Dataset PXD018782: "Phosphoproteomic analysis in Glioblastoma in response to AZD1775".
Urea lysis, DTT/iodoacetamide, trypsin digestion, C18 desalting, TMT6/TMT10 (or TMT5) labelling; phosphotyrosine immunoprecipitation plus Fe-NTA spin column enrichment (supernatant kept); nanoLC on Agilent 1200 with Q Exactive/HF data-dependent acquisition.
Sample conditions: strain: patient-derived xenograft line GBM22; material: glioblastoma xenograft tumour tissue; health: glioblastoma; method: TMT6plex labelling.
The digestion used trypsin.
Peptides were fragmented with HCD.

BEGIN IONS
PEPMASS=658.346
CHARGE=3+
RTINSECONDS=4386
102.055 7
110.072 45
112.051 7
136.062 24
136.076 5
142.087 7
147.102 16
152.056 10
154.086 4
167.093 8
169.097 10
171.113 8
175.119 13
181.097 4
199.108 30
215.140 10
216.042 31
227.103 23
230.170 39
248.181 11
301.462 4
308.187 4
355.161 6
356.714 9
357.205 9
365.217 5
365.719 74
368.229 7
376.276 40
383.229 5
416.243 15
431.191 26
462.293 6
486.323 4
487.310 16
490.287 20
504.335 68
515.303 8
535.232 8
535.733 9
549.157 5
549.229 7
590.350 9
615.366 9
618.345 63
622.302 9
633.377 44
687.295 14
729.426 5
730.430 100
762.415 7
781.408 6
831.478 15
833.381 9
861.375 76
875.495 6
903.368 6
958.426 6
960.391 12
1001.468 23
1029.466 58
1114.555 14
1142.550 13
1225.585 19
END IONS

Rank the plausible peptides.
(tmt)-PYQY(ph)PALTPEQK(tmt)
P(correct): 99%

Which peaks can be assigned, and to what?
730.430: y4, 861.375: b4, 365.719: y4++, 504.335: y2, 618.345: b3, 1029.466: b6, 633.377: y3, 376.276: y1, 230.170: tag ion, 216.042: Y(ph) immonium, 199.108: internal-TP, 227.103: internal-PE, 1001.468: a6, 490.287: b2, 1225.585: b8-H2O, 487.310: y2-NH3, 416.243: y5++, 831.478: y5, 1114.555: a7, 1142.550: b7, 169.097: internal-PA, 215.140: internal-LT, 590.350: a3, 833.381: a4, 356.714: y4-H2O++, 357.205: y4-NH3++, 615.366: y3-H2O, 171.113: internal-TP-CO, 102.055: E immonium, 462.293: a2, 958.426: b5, 355.161: internal-PEQ, 383.229: internal-PALT, 136.076: Y immonium, 181.097: internal-TP-H2O, 486.323: y2-H2O, 308.187: y3-H2O++

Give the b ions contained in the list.
b2, b3, b4, b5, b6 and b7.

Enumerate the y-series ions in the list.
y1, y2, y3, y4 and y5.